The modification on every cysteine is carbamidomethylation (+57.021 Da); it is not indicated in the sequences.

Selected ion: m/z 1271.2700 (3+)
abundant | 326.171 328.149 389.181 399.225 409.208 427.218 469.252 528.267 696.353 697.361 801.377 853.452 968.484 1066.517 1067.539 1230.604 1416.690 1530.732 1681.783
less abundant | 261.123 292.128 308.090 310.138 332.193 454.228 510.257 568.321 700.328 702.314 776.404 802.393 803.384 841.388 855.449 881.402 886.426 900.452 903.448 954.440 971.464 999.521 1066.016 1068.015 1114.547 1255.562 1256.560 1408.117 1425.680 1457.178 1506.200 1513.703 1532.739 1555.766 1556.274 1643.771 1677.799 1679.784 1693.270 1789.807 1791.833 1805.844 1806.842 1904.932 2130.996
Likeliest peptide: TPEVTCVVVDVSHEDPEVQFKWYVDGVEVHNAK (prob. 0.90)
Calculated mass: 3810.8199 Da; Precursor error: -8.3 ppm; Intensity explained: 53%; Cleavages seen: 13 of 32; Protein: Immunoglobulin heavy constant gamma 3 (IGHG3, P01860); Observed mass: 3810.788 Da; Order not shown by the fragments: T1-E3, C6-V8, V9-K21, G26-V27, N31-K33
Peaks accounted for:
310.138	b3-18
326.171	internal PEV
328.149	b3
332.193	y3
399.225	a4
409.208	b4-18
427.218	b4
454.228	internal PEVQ
469.252	y4
510.257	b5-18
528.267	b5
568.321	y5
697.361	y6
700.328	y12-17(2+)
853.452	y8
886.426	b8
968.484	y9
1067.539	y10
1230.604	y11
1416.690	y12

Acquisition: Sampled organism(s): Homo sapiens. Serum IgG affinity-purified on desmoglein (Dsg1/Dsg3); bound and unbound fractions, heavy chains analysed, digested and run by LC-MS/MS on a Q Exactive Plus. The sample: material: serum antibodies; extract: desmoglein affinity column unbound fraction; method: LC-MS/MS, Q Exactive Plus. The protein sample was treated with trypsin for digestion. Dissociation method: HCD.